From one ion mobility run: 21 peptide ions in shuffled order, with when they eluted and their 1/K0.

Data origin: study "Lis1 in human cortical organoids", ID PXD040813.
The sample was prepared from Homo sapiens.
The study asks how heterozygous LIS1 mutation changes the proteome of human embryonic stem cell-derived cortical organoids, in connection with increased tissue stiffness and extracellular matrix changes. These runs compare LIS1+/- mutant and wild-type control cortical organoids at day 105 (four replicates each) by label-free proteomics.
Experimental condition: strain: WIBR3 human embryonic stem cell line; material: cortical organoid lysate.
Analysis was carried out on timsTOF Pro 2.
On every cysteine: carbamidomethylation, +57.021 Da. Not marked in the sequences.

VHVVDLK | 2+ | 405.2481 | 14.8 min | 0.764
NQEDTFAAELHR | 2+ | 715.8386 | 30.6 min | 0.959
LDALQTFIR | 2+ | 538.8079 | 56.7 min | 0.834
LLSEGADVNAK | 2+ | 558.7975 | 20.4 min | 0.858
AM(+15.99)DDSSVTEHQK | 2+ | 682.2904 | 3.7 min | 0.909
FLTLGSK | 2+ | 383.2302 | 30.4 min | 0.720
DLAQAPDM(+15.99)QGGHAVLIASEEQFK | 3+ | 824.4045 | 51.6 min | 1.027
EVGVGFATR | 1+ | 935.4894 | 27.7 min | 1.286
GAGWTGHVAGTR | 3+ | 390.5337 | 13.0 min | 0.718
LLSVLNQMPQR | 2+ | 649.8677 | 50.3 min | 0.907
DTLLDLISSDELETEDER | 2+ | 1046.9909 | 84.7 min | 1.142
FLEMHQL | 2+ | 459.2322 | 45.1 min | 0.780
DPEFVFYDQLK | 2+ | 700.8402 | 64.9 min | 0.945
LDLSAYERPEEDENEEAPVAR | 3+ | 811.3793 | 47.6 min | 0.890
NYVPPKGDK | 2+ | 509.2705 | 5.9 min | 0.808
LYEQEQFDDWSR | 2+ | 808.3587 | 48.0 min | 0.997
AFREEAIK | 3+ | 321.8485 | 10.4 min | 0.639
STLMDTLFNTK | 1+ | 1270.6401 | 63.8 min | 1.537
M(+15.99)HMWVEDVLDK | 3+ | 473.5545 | 51.7 min | 0.717
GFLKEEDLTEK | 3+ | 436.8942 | 31.4 min | 0.702
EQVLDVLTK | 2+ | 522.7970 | 47.2 min | 0.834